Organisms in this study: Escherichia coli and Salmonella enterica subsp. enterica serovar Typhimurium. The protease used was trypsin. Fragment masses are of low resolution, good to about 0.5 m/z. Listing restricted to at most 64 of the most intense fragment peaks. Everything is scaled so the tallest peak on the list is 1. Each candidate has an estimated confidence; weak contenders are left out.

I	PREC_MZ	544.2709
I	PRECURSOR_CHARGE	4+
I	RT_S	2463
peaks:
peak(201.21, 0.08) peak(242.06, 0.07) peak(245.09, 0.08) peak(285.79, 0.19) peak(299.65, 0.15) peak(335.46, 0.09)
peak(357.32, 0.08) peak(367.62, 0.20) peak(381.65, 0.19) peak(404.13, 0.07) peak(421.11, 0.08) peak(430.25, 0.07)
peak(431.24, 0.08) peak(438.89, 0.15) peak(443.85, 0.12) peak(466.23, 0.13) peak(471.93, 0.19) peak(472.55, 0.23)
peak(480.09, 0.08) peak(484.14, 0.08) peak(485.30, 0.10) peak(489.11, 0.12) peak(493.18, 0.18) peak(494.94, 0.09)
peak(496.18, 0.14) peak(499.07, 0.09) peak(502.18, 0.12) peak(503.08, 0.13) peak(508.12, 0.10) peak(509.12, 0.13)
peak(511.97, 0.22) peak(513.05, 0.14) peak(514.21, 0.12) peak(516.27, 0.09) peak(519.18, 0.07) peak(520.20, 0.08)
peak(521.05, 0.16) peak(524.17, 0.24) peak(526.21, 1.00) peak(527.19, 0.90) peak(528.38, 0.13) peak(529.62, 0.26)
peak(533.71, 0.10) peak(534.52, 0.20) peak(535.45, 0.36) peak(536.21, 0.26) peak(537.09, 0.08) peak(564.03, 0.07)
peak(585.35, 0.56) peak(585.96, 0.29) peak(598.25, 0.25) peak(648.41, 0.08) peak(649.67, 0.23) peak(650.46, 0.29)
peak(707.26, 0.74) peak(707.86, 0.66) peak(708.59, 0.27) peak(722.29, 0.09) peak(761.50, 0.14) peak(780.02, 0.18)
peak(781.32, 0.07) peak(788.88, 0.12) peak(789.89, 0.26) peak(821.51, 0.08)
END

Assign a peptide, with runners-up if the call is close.
LKDGALYDEALKYC(cam)INC(cam)K
Conf.: very high

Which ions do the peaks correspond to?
{"y12+++": 526.21, "y11++": 707.26, "y9++": 585.35, "b6": 598.25, "b6++": 299.65, "b8++": 438.89, "b7": 761.50, "y12++": 788.88, "b5": 485.30, "y4-H2O": 516.27, "b3": 357.32, "y3": 421.11, "b2": 242.06, "y3-NH3": 404.13, "y13+++": 564.03}

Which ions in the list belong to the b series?
b2, b3, b5, b6, b7 and b8.

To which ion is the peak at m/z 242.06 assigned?
The peak at m/z 242.06 is the ion b2, which here means the first 2 residues (LK), charge 1+.

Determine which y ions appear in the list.
y3, y9, y11, y12 and y13.

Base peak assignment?
The m/z 526.21 peak is y12+++, meaning the last 12 residues (YDEALKYCINCK), charge 3+.